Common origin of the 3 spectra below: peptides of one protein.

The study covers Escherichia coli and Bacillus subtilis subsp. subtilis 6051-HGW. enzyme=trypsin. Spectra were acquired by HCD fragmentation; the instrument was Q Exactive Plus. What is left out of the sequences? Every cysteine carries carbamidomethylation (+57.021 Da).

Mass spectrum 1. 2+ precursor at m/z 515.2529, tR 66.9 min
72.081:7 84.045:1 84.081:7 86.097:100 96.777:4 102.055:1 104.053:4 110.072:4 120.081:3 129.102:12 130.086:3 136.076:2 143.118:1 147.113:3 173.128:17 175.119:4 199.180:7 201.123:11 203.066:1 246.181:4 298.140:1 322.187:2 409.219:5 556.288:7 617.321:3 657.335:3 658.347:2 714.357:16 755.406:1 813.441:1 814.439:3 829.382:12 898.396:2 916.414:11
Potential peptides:
1. ISDGTFSFR (prob. 99%)
Peak assignments: imm L/I = 86.097 | a2 = 173.128 | y6 = 714.357 | y7 = 829.382 | b2 = 201.123 | y8 = 916.414 | y4 = 556.288 | y3 = 409.219 | y1 = 175.119 | imm F = 120.081 | y5 = 657.335 | y2 = 322.187 | internal SD = 203.066 | b3-H2O = 298.140

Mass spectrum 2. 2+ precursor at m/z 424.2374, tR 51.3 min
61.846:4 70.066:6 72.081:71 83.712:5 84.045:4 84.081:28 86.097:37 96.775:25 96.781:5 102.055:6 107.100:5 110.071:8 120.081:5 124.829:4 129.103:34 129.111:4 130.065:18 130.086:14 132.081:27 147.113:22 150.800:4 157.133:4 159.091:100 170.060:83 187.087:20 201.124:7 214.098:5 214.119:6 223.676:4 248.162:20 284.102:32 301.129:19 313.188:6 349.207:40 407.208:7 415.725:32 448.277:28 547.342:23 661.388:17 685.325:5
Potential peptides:
1. WNVVTTK (prob. 99%)
Peak assignments: imm W = 159.091 | imm V = 72.081 | y3 = 349.207 | y1-H2O = 129.103 | b2-NH3 = 284.102 | precursor-NH3++ = 415.725 | imm K-NH3 = 84.081 | y4 = 448.277 | y5 = 547.342 | y1 = 147.113 | y2 = 248.162 | b2 = 301.129 | y6 = 661.388 | y1-NH3 = 130.086 | internal VT = 201.124 | internal NV = 214.119 | internal NVV = 313.188

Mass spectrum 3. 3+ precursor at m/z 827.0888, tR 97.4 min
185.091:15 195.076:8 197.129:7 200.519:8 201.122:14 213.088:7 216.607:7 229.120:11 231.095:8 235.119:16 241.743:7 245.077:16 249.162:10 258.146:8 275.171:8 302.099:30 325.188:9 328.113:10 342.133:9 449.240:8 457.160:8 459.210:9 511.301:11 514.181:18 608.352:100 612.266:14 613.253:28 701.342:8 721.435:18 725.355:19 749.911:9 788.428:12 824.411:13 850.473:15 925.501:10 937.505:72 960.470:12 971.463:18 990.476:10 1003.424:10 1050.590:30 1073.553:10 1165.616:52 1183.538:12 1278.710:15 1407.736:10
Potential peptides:
1. QTDEGVIVETEIDLSELPHVQK (prob. 99%)
Peak assignments: y5 = 608.352 | y8 = 937.505 | y10 = 1165.616 | internal DEG = 302.099 | y9 = 1050.590 | b6-NH3 = 613.253 | b7-H2O = 725.355 | b9 = 971.463 | y6 = 721.435 | b5-NH3 = 514.181 | internal DE = 245.077 | internal PH = 235.119 | y11 = 1278.710 | y7 = 850.473 | b6-H2O = 612.266 | internal LS = 201.122 | b8-H2O = 824.411 | b11-H2O = 1183.538 | internal VE = 229.120 | y4 = 511.301 | b3-NH3 = 328.113 | y12 = 1407.736 | y16++ = 925.501 | internal VETE = 459.210 | y2 = 275.171 | y2-NH3 = 258.146 | internal ET = 231.095 | b4-NH3 = 457.160 | b2-NH3 = 213.088

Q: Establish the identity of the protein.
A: Aldose 1-epimerase (galM, P39840, Bacillus subtilis).

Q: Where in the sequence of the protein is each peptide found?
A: ISDGTFSFR (75-83), WNVVTTK (109-115), QTDEGVIVETEIDLSELPHVQK (116-137).

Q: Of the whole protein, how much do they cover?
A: They account for 38 of the protein's 325 residues (12%).